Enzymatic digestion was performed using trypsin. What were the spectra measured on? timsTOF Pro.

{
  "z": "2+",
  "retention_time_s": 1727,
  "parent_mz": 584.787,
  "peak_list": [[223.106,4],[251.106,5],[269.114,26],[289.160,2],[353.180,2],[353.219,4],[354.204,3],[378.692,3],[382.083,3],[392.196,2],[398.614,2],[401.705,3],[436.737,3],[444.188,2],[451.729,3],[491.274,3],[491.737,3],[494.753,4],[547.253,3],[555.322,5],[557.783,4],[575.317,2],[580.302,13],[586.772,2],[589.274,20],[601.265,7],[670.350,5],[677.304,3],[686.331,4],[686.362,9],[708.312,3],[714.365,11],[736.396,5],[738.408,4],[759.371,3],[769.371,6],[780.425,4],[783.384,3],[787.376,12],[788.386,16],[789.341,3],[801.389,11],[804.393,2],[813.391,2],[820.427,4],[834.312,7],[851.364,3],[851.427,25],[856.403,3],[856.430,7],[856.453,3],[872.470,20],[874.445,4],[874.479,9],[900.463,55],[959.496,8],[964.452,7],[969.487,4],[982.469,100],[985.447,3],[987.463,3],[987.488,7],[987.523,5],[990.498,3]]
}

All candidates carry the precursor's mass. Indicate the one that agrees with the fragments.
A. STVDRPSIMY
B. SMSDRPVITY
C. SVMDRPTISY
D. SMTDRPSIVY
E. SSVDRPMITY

It is C, SVMDRPTISY. Series b and y, matched ions: 2 for A, 1 for B, 11 for C, 1 for D and 1 for E.

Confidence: 99%
Ions assigned:
y2 269.114
y5 580.302
y6 736.396
y7 851.427
y8 982.469
y8^2+ 491.737
b5 589.274
b6 686.331
b7 787.376
b8 900.463
b9 987.488
y2-H2O 251.106
y8-H2O 964.452
b7-H2O 769.371
b9-H2O 969.487
a8 872.470
a9 959.496